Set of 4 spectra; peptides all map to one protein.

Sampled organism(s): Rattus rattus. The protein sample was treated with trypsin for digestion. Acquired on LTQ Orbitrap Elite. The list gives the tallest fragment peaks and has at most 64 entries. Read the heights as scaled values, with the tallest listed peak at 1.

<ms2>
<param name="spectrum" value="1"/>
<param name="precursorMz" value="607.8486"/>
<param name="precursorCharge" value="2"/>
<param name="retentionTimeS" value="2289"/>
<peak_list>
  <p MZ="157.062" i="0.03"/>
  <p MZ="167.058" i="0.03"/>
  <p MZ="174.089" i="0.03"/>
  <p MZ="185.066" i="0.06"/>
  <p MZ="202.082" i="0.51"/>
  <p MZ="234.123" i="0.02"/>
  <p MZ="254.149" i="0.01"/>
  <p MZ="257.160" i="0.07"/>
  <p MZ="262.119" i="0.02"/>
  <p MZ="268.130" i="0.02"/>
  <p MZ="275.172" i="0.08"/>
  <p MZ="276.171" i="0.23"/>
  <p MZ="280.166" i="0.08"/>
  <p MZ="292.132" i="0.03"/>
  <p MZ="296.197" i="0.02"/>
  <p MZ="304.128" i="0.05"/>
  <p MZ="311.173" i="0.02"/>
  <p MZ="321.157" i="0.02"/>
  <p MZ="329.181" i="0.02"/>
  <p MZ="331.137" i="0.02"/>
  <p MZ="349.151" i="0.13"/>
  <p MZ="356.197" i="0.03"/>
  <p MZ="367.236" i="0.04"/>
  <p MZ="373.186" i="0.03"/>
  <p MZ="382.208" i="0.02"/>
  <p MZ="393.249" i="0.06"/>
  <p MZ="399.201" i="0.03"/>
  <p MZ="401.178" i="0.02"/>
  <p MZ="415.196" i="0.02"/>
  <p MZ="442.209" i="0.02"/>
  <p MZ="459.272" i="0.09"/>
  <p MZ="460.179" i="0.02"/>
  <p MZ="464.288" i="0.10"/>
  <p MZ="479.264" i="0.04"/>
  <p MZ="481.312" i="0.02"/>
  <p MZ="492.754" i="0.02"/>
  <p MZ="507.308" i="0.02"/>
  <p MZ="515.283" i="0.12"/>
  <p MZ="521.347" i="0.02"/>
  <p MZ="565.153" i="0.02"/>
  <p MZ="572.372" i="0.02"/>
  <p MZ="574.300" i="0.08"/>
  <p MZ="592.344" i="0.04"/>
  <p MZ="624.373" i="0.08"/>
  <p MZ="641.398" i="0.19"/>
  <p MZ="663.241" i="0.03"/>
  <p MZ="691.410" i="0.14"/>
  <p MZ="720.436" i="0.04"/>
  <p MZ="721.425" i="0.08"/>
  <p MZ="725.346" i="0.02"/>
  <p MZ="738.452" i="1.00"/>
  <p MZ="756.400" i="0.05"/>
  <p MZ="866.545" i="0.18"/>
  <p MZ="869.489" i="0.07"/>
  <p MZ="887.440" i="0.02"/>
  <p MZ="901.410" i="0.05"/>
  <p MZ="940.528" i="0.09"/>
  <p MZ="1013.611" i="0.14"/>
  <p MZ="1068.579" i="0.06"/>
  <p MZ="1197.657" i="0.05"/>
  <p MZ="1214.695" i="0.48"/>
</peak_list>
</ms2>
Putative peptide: SNFKPS[-18.0106]LLAQK
Match confidence: 0.90
Fragment matches: [(174.09, "a2"), (202.08, "b2"), (234.12, "internal NF-CO"), (257.16, "y2-H2O"), (262.12, "internal NF"), (275.17, "y2"), (276.17, "internal FK"), (280.17, "internal PS[-18.0106]L"), (296.20, "internal S[-18.0106]LL"), (321.16, "a3"), (329.18, "y3-NH3"), (331.14, "b3-H2O"), (349.15, "b3"), (367.24, "internal S[-18.0106]LLA"), (393.25, "internal PS[-18.0106]LL"), (464.29, "internal PS[-18.0106]LLA"), (507.31, "y9²⁺"), (572.37, "y5"), (574.30, "b5"), (592.34, "internal PS[-18.0106]LLAQ"), (624.37, "y6-NH3"), (641.40, "y6"), (720.44, "y7-H2O"), (721.43, "y7-NH3"), (738.45, "y7"), (756.40, "b7"), (866.55, "y8"), (869.49, "b8"), (940.53, "b9"), (1013.61, "y9"), (1068.58, "b10"), (1214.70, "prec")]

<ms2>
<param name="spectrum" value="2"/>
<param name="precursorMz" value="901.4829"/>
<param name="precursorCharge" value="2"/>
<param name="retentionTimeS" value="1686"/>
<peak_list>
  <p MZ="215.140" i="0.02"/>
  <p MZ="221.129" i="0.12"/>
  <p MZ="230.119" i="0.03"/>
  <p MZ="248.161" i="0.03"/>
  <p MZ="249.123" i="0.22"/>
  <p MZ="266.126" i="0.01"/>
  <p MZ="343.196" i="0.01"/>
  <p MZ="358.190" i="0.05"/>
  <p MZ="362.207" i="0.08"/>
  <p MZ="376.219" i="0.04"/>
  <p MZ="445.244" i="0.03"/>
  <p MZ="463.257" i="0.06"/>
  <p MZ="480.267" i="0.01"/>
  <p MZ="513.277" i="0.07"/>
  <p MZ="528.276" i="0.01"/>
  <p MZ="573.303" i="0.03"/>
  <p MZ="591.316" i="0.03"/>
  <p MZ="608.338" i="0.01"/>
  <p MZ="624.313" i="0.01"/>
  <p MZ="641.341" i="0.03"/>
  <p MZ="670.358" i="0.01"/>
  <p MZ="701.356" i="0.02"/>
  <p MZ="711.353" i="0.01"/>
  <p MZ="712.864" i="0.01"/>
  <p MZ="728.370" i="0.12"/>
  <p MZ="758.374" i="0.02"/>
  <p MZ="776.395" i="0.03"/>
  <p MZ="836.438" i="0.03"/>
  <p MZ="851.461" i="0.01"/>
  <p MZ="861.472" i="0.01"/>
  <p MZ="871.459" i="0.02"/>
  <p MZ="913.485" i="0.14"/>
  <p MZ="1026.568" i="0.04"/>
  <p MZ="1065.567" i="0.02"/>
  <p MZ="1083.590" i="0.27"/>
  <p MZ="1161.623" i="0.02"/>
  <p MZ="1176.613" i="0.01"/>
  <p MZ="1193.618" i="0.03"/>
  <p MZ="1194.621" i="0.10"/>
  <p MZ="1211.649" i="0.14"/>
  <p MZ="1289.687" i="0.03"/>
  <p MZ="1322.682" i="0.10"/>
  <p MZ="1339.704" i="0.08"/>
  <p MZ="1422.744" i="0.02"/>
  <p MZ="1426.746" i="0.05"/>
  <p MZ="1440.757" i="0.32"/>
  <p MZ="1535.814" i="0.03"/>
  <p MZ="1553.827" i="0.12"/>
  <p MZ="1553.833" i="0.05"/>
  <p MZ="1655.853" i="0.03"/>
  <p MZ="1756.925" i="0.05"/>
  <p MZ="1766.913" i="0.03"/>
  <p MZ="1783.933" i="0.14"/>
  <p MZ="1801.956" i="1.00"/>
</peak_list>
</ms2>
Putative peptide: TFITQQGIK[+57.0215]SQHQTK
Match confidence: 0.90
Fragment matches: [(215.14, "internal IT"), (221.13, "a2"), (248.16, "y2"), (249.12, "b2"), (266.13, "internal QH"), (343.20, "internal ITQ"), (362.21, "b3"), (376.22, "y3"), (445.24, "b4-H2O"), (463.26, "b4"), (513.28, "y4"), (573.30, "b5-H2O"), (591.32, "b5"), (624.31, "y5-NH3"), (641.34, "y5"), (670.36, "y11²⁺"), (701.36, "b6-H2O"), (728.37, "y6"), (776.40, "b7"), (871.46, "b8-H2O"), (913.49, "y7"), (1026.57, "y8"), (1083.59, "y9"), (1161.62, "b10"), (1194.62, "y10-NH3"), (1211.65, "y10"), (1289.69, "b11"), (1322.68, "y11-NH3"), (1339.70, "y11"), (1422.74, "y12-H2O"), (1426.75, "b12"), (1440.76, "y12"), (1553.83, "y13"), (1655.85, "b14"), (1801.96, "prec")]

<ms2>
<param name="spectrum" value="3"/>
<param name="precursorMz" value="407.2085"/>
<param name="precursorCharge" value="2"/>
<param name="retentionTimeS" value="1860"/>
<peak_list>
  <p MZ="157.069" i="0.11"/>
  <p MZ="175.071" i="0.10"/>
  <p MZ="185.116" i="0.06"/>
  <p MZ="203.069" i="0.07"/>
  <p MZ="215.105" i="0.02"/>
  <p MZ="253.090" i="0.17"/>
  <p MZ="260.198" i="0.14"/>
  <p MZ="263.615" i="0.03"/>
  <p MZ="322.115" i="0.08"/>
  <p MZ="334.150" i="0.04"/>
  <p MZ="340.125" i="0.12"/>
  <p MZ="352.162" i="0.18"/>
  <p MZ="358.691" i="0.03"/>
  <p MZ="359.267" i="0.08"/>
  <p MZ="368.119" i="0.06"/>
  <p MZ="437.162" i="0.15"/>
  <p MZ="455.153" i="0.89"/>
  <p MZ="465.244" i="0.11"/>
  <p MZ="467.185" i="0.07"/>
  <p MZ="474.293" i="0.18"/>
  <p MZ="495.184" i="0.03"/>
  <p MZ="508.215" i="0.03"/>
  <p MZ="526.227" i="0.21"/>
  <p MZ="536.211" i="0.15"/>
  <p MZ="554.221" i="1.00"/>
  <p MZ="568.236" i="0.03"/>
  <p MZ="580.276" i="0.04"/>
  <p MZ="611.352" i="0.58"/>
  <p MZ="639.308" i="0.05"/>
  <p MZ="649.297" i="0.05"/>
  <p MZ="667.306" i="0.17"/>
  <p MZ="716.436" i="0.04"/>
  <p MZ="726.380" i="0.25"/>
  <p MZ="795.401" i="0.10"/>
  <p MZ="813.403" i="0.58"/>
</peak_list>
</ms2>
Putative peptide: SDHDVIK
Match confidence: 0.99
Fragment matches: [(175.07, "a2"), (203.07, "b2"), (215.11, "internal DV"), (260.20, "y2"), (322.12, "b3-H2O"), (340.13, "b3"), (352.16, "internal HDV"), (359.27, "y3"), (368.12, "internal DHD"), (455.15, "b4"), (465.24, "internal HDVI"), (474.29, "y4"), (526.23, "a5"), (536.21, "b5-H2O"), (554.22, "b5"), (611.35, "y5"), (639.31, "a6"), (649.30, "b6-H2O"), (667.31, "b6"), (726.38, "y6")]

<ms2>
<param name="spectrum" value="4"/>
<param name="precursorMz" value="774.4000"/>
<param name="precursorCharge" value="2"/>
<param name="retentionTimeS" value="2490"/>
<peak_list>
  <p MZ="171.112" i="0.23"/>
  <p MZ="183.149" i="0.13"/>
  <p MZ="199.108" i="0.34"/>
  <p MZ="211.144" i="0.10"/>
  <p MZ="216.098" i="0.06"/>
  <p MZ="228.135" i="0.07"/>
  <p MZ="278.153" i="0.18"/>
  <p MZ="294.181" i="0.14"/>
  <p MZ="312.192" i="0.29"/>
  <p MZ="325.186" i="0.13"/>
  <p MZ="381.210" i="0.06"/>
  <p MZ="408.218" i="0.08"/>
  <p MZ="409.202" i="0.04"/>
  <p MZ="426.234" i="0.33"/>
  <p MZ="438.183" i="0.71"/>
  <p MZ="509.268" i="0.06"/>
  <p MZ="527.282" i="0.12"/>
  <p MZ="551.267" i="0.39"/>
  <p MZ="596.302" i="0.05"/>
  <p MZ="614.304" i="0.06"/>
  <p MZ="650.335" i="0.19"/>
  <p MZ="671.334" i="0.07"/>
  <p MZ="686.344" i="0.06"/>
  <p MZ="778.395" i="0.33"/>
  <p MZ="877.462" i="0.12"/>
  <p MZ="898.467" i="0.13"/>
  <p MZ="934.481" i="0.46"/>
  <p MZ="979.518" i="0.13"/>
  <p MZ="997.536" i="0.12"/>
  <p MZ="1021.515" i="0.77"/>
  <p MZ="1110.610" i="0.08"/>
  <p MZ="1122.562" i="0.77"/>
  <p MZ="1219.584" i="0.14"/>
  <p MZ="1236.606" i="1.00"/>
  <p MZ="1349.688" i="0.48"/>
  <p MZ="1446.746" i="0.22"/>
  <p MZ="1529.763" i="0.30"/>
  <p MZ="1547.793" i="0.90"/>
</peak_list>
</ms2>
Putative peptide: TPLNTSGVQVIC[+57.0215]MK
Match confidence: 0.99
Fragment matches: [(171.11, "a2"), (183.15, "internal PL-CO"), (199.11, "b2"), (211.14, "internal PL"), (216.10, "internal NT"), (228.14, "internal LN"), (278.15, "y2"), (294.18, "b3-H2O"), (312.19, "b3"), (325.19, "internal PLN"), (426.23, "b4"), (438.18, "y3"), (509.27, "b5-H2O"), (527.28, "b5"), (551.27, "y4"), (596.30, "b6-H2O"), (650.34, "y5"), (671.33, "b7"), (778.40, "y6"), (877.46, "y7"), (898.47, "b9"), (934.48, "y8"), (979.52, "b10-H2O"), (997.54, "b10"), (1021.52, "y9"), (1110.61, "b11"), (1122.56, "y10"), (1219.58, "y11-NH3"), (1236.61, "y11"), (1349.69, "y12"), (1446.75, "y13"), (1547.79, "prec")]

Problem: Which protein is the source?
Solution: AP-2 complex subunit mu (Ap2m1, P84092, Rattus norvegicus).

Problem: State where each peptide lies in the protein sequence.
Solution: TFITQQGIKSQHQTK (131-145), SNFKPSLLAQK (309-319), TPLNTSGVQVICMK (326-339), SDHDVIK (414-420).

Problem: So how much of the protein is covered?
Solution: Together they cover 47 out of 435 residues (11%).